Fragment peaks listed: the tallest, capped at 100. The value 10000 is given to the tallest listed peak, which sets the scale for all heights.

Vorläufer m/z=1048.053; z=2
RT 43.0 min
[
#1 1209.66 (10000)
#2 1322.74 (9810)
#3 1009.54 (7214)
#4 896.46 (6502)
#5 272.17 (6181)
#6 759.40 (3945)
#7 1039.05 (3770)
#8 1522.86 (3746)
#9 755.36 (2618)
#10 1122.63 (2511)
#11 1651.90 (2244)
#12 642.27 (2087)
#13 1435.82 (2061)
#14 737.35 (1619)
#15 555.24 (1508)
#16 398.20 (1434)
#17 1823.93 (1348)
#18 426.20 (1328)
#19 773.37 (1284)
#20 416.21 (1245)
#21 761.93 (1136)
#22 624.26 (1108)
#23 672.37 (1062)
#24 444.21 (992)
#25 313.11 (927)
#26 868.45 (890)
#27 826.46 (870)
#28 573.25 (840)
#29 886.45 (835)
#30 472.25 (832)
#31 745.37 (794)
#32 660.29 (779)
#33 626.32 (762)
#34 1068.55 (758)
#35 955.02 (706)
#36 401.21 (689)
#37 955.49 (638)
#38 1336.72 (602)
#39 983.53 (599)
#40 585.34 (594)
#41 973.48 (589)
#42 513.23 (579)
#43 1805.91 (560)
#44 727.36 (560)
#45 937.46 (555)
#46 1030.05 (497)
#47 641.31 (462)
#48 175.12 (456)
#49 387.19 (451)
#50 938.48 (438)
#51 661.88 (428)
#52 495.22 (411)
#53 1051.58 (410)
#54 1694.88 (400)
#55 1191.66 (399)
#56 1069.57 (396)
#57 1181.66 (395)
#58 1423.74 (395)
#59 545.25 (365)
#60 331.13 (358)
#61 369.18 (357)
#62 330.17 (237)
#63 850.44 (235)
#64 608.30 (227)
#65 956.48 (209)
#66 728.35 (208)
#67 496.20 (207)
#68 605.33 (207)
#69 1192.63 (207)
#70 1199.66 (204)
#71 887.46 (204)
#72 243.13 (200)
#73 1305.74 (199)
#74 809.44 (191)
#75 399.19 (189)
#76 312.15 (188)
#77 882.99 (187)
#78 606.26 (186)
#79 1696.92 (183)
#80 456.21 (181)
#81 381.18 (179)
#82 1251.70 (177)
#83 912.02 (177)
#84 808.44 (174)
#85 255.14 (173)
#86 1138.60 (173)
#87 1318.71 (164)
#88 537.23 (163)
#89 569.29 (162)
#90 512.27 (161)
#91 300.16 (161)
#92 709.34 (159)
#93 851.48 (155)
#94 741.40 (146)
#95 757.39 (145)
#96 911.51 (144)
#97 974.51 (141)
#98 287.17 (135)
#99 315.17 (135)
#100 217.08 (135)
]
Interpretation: EGSGLESIISIIHSSLAEPR
P(correct): 99%
Close rivals: n/a
Modifications: none | Molecular formula: C90H151N25O32 | Theoretical neutral mass: 2094.0957 Da | Backbone bonds with an ion: 19 of 19 | From protein: Fatty acid synthase (FASN, P49327) | Location: 2486-2505 | Taxon: Homo sapiens | Measured neutral mass: 2094.091 Da
Fragment annotation:
y1 175.12
int ES 217.08
int LE 243.13
y2-NH3 255.14
y2 272.17
int GLE 300.16
int LES-H2O 312.15
b4-H2O 313.11
int GSGL 315.17
int LES 330.17
b4 331.13
int SGLE 387.19
y3 401.21
a5 416.21
b5-H2O 426.20
b5 444.21
y4 472.25
a6 545.25
b6-H2O 555.24
b6 573.25
y5 585.34
y11^2 605.33
b7-H2O 642.27
b7 660.29
y12^2 661.88
y6 672.37
y7-H2O 741.40
a8 745.37
b8-H2O 755.36
y7 759.40
y14^2 761.93
b8 773.37
y15^2 826.46
b9-H2O 868.45
y16^2 882.99
b9 886.45
y8 896.46
y17^2 911.51
y17^2 isotope 912.02
y18^2 955.02
b10 973.48
y19^2 983.53
y9 1009.54
prec-H2O^2 1039.05
b11-H2O 1068.55
y10 1122.63
b12-H2O 1181.66
y11-H2O 1191.66
y11-NH3 1192.63
b12 1199.66
y11 1209.66
b13-H2O 1318.71
y12 1322.74
b13 1336.72
b14 1423.74
y13 1435.82
y14 1522.86
y15 1651.90
b17 1694.88
b18-H2O 1805.91
b18 1823.93

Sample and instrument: organism=Homo sapiens. Peptide fragmentation: HCD.